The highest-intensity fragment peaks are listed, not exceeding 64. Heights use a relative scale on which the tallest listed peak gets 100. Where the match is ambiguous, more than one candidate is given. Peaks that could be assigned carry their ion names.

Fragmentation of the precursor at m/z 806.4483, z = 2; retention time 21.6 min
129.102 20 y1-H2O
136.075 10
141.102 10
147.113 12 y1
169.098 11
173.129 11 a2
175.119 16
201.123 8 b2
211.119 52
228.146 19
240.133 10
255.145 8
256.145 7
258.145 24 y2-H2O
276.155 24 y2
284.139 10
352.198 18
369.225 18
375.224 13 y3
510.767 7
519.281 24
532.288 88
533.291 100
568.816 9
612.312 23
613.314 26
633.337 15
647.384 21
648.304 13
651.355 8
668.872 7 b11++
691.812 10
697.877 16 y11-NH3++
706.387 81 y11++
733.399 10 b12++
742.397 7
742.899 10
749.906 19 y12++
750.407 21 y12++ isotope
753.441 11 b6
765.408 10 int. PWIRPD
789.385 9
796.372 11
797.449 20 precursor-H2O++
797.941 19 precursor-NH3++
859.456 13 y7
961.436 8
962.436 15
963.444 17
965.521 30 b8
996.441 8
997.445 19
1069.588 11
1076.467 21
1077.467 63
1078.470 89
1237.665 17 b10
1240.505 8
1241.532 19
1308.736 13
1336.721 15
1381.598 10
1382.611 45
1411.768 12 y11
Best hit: LSPWIRPDSK(cam)VEK
Reliability: favoured, 75%
Neutral mass: 1610.882 Da

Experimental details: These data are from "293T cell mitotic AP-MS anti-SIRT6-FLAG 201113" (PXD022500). The biological source of the sample is Homo sapiens. Conditions of this sample: strain: HEK293T; material: cells; treatment: paclitaxel (mitotic arrest); time: mitosis; medium: DMEM with 10% fetal bovine serum; extract: anti-FLAG immunoprecipitation, in-gel digest. Protease for the digest: trypsin. These are HCD spectra acquired on Q Exactive HF.